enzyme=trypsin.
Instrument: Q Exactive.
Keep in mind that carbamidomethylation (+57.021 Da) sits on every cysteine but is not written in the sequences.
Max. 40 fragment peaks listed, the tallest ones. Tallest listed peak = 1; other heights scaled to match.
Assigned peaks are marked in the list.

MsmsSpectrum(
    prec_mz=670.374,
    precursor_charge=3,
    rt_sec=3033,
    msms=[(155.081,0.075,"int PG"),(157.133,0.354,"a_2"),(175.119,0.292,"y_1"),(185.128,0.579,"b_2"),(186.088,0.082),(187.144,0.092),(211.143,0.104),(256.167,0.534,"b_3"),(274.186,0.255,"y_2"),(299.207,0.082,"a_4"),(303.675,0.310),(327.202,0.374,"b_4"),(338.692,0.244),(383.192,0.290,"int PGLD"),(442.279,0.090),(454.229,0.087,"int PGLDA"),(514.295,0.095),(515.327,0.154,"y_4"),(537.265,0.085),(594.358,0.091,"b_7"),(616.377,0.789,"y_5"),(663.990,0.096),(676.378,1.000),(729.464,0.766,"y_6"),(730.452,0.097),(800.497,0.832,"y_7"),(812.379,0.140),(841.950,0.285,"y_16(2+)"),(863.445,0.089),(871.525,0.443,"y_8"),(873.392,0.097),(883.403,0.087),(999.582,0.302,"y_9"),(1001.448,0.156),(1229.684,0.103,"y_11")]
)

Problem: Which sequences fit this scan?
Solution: IAAAPGLDATEQAAITQLVR 99%

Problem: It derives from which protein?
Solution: Acetylornithine deacetylase (WT26_13440, A0A1B4PSR0, Burkholderia cepacia), residues 321 to 340; number of other genes with the same peptide: 5.

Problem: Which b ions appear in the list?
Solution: b2, b3, b4 and b7.